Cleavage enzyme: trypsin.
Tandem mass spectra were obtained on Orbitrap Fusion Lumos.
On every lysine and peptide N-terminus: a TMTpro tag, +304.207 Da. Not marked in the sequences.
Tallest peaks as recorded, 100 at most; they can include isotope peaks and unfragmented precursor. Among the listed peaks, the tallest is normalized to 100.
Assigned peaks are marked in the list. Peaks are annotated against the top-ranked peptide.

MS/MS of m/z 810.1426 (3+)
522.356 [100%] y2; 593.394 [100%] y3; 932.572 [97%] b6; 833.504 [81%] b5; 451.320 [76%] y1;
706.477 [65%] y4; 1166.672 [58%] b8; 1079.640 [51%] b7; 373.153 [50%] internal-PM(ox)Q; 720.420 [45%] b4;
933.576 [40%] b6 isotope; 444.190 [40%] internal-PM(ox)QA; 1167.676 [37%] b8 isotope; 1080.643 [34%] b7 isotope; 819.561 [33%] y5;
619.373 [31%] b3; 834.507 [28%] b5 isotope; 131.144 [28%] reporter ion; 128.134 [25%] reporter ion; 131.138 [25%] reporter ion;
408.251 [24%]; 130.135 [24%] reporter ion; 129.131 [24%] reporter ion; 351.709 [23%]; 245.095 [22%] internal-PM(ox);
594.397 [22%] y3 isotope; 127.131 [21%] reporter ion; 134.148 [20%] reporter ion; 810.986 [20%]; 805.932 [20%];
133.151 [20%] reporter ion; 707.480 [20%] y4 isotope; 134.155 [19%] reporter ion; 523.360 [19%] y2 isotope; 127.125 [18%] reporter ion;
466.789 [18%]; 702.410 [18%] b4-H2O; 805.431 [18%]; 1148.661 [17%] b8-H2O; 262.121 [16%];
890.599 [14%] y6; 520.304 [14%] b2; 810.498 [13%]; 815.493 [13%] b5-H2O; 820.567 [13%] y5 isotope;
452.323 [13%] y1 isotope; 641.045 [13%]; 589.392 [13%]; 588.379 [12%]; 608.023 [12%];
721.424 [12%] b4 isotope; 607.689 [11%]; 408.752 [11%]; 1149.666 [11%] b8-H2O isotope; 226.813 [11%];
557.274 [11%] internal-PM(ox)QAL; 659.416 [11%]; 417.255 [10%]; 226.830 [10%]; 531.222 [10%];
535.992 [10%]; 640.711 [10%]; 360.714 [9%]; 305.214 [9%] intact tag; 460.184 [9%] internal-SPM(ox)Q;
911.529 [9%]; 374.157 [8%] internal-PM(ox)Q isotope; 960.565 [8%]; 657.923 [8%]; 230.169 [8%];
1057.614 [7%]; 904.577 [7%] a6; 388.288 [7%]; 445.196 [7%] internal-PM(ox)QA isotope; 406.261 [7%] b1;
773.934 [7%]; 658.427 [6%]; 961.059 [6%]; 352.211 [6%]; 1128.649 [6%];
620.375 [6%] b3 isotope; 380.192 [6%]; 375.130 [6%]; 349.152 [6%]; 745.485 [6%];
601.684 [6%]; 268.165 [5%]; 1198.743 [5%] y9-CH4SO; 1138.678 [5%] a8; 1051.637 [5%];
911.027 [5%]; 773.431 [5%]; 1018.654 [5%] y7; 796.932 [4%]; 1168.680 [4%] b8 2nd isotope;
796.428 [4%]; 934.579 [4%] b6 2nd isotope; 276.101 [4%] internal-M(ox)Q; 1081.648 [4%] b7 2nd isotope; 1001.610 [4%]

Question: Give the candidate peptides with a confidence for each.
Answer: {"TNVTLVFSPM(ox)QALLAAK": "high"}

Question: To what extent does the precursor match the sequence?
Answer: The calculated m/z comes out at 810.1425, for an error of +0.1 ppm.

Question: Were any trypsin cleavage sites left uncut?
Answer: It has none.

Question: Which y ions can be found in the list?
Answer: y1, y2, y3, y4, y5, y6 and y7.